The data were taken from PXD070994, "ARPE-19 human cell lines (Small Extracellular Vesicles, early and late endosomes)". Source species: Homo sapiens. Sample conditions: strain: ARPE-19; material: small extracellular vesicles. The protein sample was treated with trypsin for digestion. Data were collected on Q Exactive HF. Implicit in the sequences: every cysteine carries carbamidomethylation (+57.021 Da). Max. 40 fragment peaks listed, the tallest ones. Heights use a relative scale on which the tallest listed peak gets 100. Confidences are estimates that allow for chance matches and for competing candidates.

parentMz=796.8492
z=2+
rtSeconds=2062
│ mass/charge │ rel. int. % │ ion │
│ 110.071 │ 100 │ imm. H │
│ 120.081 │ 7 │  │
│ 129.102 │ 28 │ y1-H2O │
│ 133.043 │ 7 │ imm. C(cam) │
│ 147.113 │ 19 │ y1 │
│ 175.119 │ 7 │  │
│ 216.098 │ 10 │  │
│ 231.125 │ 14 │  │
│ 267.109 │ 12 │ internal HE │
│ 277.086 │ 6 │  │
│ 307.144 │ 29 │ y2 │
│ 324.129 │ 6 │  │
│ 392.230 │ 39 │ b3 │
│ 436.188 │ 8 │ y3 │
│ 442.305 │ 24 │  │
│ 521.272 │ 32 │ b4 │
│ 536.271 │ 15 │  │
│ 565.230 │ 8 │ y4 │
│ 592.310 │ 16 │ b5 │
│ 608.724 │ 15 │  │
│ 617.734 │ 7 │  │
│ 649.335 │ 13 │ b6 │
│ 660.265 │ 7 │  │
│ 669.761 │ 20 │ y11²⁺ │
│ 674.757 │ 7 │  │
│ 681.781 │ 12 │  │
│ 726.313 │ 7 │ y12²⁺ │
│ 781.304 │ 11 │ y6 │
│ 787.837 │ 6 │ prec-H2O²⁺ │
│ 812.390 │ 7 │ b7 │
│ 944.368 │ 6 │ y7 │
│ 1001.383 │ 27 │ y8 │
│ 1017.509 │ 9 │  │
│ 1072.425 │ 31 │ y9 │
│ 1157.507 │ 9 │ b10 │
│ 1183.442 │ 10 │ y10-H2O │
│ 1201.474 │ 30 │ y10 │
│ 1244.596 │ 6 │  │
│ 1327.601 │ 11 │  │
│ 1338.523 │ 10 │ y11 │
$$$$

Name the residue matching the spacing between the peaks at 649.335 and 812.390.
gap=163.055; residue=tyrosine (Y); residue mass=163.063

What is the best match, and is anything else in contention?
[Formyl]-IIHEAGYSEEECK (confidence 90%)

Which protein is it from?
Guanine nucleotide-binding protein G(i) subunit alpha-1 (GNAI1, P63096), residues 55 to 67.